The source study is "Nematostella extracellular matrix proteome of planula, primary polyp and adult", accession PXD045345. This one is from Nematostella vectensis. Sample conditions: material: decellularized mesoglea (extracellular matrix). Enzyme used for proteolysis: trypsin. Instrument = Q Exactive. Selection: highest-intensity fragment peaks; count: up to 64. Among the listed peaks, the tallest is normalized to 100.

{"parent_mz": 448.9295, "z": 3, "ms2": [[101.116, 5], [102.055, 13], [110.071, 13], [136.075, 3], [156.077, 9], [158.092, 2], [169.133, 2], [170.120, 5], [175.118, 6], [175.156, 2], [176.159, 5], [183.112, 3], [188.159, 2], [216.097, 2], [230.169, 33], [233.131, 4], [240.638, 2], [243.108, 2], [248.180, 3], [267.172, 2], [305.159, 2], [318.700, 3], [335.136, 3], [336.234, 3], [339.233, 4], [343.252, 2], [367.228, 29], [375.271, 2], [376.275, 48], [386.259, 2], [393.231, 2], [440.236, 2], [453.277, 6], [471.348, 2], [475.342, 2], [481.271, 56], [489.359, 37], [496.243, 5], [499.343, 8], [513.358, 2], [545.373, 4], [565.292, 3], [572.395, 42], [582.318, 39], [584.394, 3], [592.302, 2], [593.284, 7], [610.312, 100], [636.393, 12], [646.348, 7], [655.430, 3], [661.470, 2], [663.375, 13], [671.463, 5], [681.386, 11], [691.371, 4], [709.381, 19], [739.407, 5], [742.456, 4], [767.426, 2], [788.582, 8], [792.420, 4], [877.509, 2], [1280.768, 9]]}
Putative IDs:
#1 [TMT6plex]-HNEVM[Oxidation]LK[TMT6plex]: secure, 99%
PTMs: a TMT 6/10/11-plex tag on the N-terminus, oxidation on M5 and a TMT 6/10/11-plex tag on K7
Intensity explained: 75%
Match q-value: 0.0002
Protein's organism: Nematostella vectensis
Observed mass: 1343.767 Da
Annotated peaks: y1 376.275; y2 489.359; y3 636.393; y3^2+ 318.700; b1 367.228; b2 481.271; b3 610.312; b4 709.381; y2-H2O 471.348; y3-CH4SO 572.395; y4-CH4SO 671.463; b3-H2O 592.302; b3-NH3 593.284; b4-H2O 691.371; b5-CH4SO 792.420; a1 339.233; a2 453.277; a3 582.318; a4 681.386; immonium E 102.055; immonium H 110.071; whole tag 230.169